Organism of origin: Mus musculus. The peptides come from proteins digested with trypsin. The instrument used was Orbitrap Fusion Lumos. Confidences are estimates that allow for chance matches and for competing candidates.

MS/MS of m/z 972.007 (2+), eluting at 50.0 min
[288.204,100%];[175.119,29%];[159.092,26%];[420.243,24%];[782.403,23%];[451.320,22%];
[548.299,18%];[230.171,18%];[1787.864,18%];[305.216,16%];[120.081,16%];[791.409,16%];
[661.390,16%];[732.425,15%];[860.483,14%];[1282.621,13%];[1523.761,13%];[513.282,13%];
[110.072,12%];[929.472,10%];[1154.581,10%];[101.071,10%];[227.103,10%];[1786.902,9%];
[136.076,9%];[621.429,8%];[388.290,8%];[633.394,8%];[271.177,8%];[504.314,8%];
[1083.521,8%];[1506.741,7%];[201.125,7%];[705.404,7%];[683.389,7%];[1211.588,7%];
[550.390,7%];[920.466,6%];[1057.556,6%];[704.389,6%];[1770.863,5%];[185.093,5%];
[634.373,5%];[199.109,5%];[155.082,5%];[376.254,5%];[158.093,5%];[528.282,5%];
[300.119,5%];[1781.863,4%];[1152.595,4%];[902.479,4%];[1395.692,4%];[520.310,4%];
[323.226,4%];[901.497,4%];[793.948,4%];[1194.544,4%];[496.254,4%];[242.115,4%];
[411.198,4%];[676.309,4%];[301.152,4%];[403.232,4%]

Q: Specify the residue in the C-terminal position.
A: Residue: arginine (R).

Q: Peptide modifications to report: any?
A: Yes. Modification list: a TMTpro tag on the N-terminus.

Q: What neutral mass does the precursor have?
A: Take the m/z, subtract 1.00728, multiply what remains by 2, and you get 1941.999 Da.

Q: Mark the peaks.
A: 101.071 Imm-Q | 136.076 Imm-Y | 158.093 y1-NH3 | 175.119 y1 | 271.177 y2-NH3 | 288.204 y2 | 305.216 whole tag | 403.232 y3 | 420.243 b1 | 520.310 a2 | 548.299 b2 | 633.394 a3 | 661.390 b3 | 704.389 y6 | 732.425 b4 | 791.409 y7 | 860.483 b5 | 920.466 y8 | 1083.521 y9 | 1152.595 b7 | 1194.544 y10-NH3 | 1211.588 y10 | 1282.621 y11 | 1395.692 y12 | 1506.741 y13-NH3 | 1523.761 y13

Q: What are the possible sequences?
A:
  (tmtpro)-DQLAQYESGLMDLR, good, 90%

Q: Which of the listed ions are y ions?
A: y1, y2, y3, y6, y7, y8, y9, y10, y11, y12 and y13.

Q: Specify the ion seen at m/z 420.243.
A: What appears at m/z 420.243 is b1, namely the first residue (D), charge 1+.

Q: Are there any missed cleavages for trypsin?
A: None present.

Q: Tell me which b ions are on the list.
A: b1, b2, b3, b4, b5 and b7.